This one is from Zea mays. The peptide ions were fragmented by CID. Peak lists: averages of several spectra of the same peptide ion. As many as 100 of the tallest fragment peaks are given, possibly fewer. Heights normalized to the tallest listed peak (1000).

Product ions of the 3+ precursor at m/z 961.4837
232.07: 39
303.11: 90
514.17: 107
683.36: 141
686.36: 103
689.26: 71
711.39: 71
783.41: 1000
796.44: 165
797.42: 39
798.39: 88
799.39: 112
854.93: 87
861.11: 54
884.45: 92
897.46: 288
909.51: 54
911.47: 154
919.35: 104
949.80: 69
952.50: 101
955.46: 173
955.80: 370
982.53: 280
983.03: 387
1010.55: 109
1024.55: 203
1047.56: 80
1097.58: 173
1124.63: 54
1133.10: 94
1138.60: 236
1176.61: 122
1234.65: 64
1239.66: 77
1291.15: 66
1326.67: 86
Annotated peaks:
- b2, 232.07
- b3, 303.11
- b6-NH3, 514.17
- b8, 689.26
- y8, 796.44
- y26+++, 884.45
- y9, 909.51
- b10, 919.35
- precursor-H2O+++, 955.46
- precursor-NH3+++, 955.80
- y18++, 982.53
- y18++ isotope, 983.03
- y20++, 1097.58
- y21++, 1133.10
- y22++, 1176.61
Best candidate: C[Carbamidomethyl]AAGGNSATEPYIVAHNFLLAHATAVAR (strong)
Modifications: carbamidomethylation on C1; Theoretical neutral mass: 2881.4293 Da; Intensity explained: 41%; Bond coverage: 8 of 27; Order taken from the database: C1-A2, G4-N6, T9-E10, P11-L19, A21-R28